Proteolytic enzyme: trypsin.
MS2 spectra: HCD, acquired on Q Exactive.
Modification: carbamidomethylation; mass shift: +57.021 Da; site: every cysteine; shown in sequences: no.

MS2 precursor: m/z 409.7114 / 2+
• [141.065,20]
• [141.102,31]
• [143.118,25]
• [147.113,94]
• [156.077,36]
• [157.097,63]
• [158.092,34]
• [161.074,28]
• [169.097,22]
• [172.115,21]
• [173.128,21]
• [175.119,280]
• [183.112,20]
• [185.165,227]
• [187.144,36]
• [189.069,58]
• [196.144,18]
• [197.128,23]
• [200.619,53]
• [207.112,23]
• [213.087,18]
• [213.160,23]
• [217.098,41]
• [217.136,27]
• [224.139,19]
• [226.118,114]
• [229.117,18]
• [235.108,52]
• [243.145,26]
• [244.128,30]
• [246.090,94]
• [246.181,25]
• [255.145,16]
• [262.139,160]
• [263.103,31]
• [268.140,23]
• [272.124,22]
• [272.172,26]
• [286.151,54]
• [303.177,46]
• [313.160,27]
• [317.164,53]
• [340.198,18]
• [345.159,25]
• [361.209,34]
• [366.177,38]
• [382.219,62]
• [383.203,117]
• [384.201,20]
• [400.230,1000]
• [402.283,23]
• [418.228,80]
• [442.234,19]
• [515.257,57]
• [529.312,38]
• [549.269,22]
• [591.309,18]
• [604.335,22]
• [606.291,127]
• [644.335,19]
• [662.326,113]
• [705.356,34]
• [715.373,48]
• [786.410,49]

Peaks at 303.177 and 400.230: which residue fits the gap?
Spacing 97.053 -> proline (P), residue mass 97.053.

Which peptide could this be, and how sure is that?
GVFDPQR - confident, 99%

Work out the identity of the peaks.
157.097 is b_2 | 158.092 is y_1-NH3 | 175.119 is y_1 | 213.087 is DP internal | 226.118 is PQ internal | 235.108 is FD-CO internal | 263.103 is FD internal | 303.177 is y_2 | 382.219 is y_3-H2O | 383.203 is y_3-NH3 | 400.230 is y_3 | 515.257 is y_4 | 662.326 is y_5

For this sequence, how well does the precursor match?
The deviation from the calculated m/z of 409.7114 is 0.0 ppm.

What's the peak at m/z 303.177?
m/z 303.177 is assigned as y_2, that is, the last 2 residues (QR), charge 1+.

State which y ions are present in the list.
y1, y2, y3, y4 and y5.

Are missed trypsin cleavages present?
No.